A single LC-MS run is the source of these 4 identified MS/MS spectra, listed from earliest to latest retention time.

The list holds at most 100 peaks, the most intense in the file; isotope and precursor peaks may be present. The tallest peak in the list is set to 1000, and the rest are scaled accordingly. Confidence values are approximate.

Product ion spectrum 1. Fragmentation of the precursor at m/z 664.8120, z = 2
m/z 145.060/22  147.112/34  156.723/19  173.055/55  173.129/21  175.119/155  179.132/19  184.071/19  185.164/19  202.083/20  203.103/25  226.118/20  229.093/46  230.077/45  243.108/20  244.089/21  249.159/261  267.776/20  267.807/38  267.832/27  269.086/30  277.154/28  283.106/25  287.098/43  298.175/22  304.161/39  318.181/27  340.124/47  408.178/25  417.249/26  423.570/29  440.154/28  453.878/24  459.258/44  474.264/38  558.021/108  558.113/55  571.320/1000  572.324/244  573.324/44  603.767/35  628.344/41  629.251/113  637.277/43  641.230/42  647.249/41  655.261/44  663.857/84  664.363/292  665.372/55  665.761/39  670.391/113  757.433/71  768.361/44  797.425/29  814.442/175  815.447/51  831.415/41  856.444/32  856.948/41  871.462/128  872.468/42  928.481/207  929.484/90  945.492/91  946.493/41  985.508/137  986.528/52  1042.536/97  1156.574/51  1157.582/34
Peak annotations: y5 571.320, y5+i 572.324, y10 928.481, y8 814.442, y1 175.119, y11 985.508, y9 871.462, y6 670.391, y12 1042.536, y10+i 929.484, b1 173.055, y8+i 815.447, y14 1156.574, internal GGGG 229.093, b2 230.077, y5+2i 573.324, b3 287.098, y9+i 872.468, b9-H2O 641.230, y2 304.161, y4 474.264, y14+i 1157.582, b3-H2O 269.086, y8-NH3 797.425, b6-H2O 440.154, y3 417.249, a1 145.060, a2 202.083
Putative peptide: (carb)-Q(deam)GGGGGGGSVPGIER
Estimated confidence: 99%
Protein match: Heterogeneous nuclear ribonucleoprotein M (HNRNPM, P52272)

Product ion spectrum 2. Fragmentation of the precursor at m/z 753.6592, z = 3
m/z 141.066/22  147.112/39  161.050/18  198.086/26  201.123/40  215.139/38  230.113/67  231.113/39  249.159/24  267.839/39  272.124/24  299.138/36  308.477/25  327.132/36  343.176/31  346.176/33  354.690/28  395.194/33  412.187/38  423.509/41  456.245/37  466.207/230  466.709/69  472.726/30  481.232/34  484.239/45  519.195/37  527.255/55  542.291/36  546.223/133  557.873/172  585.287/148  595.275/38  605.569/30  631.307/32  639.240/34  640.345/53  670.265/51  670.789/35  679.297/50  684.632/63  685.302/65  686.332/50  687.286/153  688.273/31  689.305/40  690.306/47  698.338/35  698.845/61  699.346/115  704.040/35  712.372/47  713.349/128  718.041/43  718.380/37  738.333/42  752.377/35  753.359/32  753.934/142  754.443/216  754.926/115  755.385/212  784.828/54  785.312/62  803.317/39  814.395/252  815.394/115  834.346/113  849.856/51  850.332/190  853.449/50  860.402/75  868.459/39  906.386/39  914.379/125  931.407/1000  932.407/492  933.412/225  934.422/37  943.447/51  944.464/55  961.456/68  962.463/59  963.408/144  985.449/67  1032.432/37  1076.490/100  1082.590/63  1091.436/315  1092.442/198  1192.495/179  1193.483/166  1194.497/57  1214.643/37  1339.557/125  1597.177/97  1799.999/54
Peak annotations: y7 931.407, y7+i 932.407, y8 1091.436, y7²⁺ 466.207, y7+2i 933.412, y8+i 1092.442, y5 687.286, y8²⁺ 546.223, y7-NH3 914.379, y10 1339.557, y6 834.346, y7²⁺+i 466.709, y4 527.255, y12²⁺ 784.828, y5-NH3 670.265, y1 147.112, y7+3i 934.422
Putative peptide: (ac)-M(ox)TGTLETQFTC(cam)PFC(cam)NHEK
Estimated confidence: 99%
Protein match: Transcription elongation factor 1 homolog (ELOF1, P60002)

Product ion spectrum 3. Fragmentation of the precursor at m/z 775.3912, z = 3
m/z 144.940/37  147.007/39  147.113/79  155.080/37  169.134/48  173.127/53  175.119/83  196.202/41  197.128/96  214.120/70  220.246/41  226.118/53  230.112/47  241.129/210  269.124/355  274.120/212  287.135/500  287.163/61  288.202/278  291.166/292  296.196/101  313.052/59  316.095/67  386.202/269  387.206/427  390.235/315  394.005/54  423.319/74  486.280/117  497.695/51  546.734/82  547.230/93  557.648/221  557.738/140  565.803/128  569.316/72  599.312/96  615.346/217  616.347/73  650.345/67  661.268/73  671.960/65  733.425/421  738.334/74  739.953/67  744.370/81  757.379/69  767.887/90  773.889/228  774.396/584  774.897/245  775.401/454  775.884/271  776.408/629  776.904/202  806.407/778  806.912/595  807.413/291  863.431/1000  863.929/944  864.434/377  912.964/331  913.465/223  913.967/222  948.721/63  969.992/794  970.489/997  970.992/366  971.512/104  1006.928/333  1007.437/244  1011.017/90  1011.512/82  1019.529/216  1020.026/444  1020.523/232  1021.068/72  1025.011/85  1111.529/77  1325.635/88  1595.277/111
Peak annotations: y15²⁺ 863.431, y17²⁺+i 970.489, y15²⁺+i 863.929, y17²⁺ 969.992, y14²⁺ 806.407, y14²⁺+i 806.912, b3 287.135, y18²⁺+i 1020.026, y15²⁺+2i 864.434, y17²⁺+2i 970.992, b3-H2O 269.124, y16²⁺ 912.964, y14²⁺+2i 807.413, y2 288.202, b4 386.202, y18²⁺+2i 1020.523, y16²⁺+i 913.465, y16²⁺+2i 913.967, y5 615.346, y18²⁺ 1019.529, b6 599.312, y18-NH3²⁺ 1011.017, y1 175.119, y18-NH3²⁺+i 1011.512, y5+i 616.347, internal VN 214.120, y11²⁺ 650.345, internal PQ 226.118
Putative peptide: (carb)-GSVVNVNPTNTRPQSDTPEIR
Estimated confidence: 90%
Protein match: Mitogen-activated protein kinase kinase kinase kinase 4 (MAP4K4, O95819)

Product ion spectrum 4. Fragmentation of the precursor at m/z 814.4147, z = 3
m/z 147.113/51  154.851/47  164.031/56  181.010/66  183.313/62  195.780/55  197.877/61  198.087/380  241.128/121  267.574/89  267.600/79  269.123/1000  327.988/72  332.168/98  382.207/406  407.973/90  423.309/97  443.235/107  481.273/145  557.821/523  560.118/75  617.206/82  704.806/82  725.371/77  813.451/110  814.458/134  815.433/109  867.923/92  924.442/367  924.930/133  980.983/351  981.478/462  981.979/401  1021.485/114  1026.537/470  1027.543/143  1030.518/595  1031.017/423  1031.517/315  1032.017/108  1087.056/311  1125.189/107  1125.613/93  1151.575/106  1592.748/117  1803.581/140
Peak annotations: b3 269.123, y18²⁺ 1030.518, y9 1026.537, y17²⁺+i 981.478, y18²⁺+i 1031.017, b4 382.207, y17²⁺+2i 981.979, b2 198.087, y16²⁺ 924.442, y17²⁺ 980.983, y18²⁺+2i 1031.517, y19²⁺ 1087.056, b5 481.273, y9+i 1027.543, a3 241.128, y18²⁺+3i 1032.017, y4 443.235, y10 1125.613
Putative peptide: (carb)-PGAIVIDC(cam)GINYVPDDKKPNGR
Estimated confidence: 90%
Protein match: C-1-tetrahydrofolate synthase, cytoplasmic (MTHFD1, P11586)

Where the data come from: Sample source (organism): Homo sapiens. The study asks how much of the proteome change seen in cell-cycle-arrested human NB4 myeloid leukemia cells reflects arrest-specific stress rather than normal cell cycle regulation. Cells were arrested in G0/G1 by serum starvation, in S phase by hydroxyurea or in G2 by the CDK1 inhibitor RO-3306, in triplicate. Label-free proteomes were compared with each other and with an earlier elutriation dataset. Conditions of this sample: strain: NB4; material: cells; medium: RPMI-1640; method: label-free nanoLC-MS/MS, Q Exactive, Top10 HCD. The enzyme used for digestion was trypsin. Acquired with HCD fragmentation.